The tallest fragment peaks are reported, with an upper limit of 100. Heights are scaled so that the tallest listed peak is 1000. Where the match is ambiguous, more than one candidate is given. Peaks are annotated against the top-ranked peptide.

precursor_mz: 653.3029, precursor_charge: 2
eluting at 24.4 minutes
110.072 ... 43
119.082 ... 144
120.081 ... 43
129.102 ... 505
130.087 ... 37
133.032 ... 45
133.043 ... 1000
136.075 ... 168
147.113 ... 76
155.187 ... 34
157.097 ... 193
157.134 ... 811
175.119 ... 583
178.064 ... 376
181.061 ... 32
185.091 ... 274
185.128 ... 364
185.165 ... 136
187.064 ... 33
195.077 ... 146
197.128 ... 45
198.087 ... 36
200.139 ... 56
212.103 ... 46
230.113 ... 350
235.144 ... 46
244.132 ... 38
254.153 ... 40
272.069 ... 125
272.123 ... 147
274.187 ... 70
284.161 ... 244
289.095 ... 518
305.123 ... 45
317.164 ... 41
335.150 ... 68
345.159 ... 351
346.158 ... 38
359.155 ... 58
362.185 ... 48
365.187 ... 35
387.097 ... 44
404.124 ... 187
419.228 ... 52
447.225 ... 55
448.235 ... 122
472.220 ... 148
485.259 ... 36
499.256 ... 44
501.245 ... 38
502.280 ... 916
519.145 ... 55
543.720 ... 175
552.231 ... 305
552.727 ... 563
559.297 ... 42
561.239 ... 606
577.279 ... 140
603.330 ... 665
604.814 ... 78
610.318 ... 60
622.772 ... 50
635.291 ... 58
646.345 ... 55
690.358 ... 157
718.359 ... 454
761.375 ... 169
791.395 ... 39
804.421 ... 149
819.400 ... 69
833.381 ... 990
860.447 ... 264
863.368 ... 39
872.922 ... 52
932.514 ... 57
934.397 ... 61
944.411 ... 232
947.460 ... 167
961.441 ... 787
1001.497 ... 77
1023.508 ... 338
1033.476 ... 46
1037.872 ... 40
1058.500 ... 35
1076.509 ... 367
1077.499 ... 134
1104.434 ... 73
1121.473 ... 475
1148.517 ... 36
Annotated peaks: 175.119 -> y1 | 274.187 -> y2 | 502.280 -> y4 | 603.330 -> y5 | 718.359 -> y6 | 833.381 -> y7 | 961.441 -> y8 | 1121.473 -> y9 | 561.239 -> y9^2 | 185.128 -> b2 | 345.159 -> b3 | 944.411 -> y8-NH3 | 472.220 -> y8-H2O^2 | 552.231 -> y9-H2O^2 | 552.727 -> y9-NH3^2 | 157.134 -> a2 | 317.164 -> a3 | 289.095 -> int. C(+57.02)Q | 404.124 -> int. C(+57.02)QD | 133.043 -> imm C(cam)
Possible sequences: {"ALC(+57.02)QDDTPMVR": "near certain"}
Modified residues: carbamidomethylation on C3
Mass error: +4.5 ppm
Matched intensity: 58%
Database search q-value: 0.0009
Organism: Psylliodes chrysocephalus
Observed mass: 1304.591 Da

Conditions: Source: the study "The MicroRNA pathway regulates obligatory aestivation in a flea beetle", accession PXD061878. The sample material stems from Psylliodes chrysocephalus. Sample conditions: material: whole body, adult females (pool of 4). For digestion, trypsin was used. Spectra from Q Exactive, fragmentation method HCD.